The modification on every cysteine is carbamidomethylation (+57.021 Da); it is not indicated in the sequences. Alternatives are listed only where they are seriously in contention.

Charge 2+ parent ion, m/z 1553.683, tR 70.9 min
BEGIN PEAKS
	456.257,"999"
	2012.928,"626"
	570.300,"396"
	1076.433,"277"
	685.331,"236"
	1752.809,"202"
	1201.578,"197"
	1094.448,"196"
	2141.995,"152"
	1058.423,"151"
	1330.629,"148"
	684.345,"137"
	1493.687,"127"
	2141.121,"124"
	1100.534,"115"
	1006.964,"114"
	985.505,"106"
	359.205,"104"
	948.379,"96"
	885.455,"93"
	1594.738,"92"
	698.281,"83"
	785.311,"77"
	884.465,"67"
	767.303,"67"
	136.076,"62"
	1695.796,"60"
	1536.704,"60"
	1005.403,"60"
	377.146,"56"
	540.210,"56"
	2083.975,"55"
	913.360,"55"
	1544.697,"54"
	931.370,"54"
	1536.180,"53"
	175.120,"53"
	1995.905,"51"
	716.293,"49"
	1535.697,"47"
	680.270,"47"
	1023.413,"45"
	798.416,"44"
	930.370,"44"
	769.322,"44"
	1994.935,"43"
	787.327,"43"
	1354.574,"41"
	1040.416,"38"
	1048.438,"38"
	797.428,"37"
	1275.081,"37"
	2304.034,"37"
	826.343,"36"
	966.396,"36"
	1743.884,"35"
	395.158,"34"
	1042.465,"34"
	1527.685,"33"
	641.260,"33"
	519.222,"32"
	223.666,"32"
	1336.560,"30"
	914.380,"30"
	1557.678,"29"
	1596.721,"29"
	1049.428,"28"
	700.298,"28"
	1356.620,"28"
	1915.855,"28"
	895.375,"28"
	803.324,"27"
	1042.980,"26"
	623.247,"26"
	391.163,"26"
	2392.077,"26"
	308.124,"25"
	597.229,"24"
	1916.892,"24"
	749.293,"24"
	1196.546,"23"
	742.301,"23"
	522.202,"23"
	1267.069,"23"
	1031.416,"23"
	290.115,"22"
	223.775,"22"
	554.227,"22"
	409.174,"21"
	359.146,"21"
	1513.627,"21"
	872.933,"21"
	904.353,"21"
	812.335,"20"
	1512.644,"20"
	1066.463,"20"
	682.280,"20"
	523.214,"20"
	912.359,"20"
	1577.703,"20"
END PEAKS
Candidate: GSYSYGTSYGAPYGTTYETN(+0.98)TSINNPPSR
Assignment confidence: 0.95
Backbone bonds with an ion: 24 of 28
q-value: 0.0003
Matched peaks:
| m/z | ion |
|---|---|
| 175.120 | y1 |
| 359.205 | y3 |
| 456.257 | y4 |
| 570.300 | y5 |
| 684.345 | y6 |
| 797.428 | y7 |
| 884.465 | y8 |
| 985.505 | y9 |
| 1100.534 | y10 |
| 1201.578 | y11 |
| 1330.629 | y12 |
| 1493.687 | y13 |
| 1594.738 | y14 |
| 1695.796 | y15 |
| 1752.809 | y16 |
| 1915.855 | y17 |
| 2012.928 | y18 |
| 1006.964 | y18²⁺ |
| 2083.975 | y19 |
| 2304.034 | y21 |
| 1275.081 | y24²⁺ |
| 1356.620 | y25²⁺ |
| 308.124 | b3 |
| 395.158 | b4 |
| 716.293 | b7 |
| 803.324 | b8 |
| 966.396 | b9 |
| 1023.413 | b10 |
| 1094.448 | b11 |
| 1354.574 | b13 |
| 1512.644 | b15 |
| 1577.703 | y14-NH3 |
| 1994.935 | y18-H2O |
| 1995.905 | y18-NH3 |
| 290.115 | b3-H2O |
| 377.146 | b4-H2O |
| 540.210 | b5-H2O |
| 597.229 | b6-H2O |
| 698.281 | b7-H2O |
| 785.311 | b8-H2O |
| 948.379 | b9-H2O |
| 1005.403 | b10-H2O |
| 1076.433 | b11-H2O |
| 1336.560 | b13-H2O |
| 1544.697 | parent-H2O²⁺ |
| 409.174 | int SYGT |
| 136.076 | imm Y |

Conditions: Metaproteomic survey of 17 fermented foods, each analysed in triplicate, to measure how much microbial protein contributes to the food proteome. This subset holds three tempeh runs. Bead-beating lysis in 5% SDS, S-Trap digestion with trypsin, 1 µg peptides on 75 cm PepMap C18 nanoLC, 140 min gradient, Orbitrap Exploris 480 DDA top-15. The sample: material: tempeh; extract: SDS lysate, S-Trap tryptic peptides. The proteins underwent trypsin digestion. The fragmentation method was HCD, and the measurements were made on Orbitrap Exploris 480.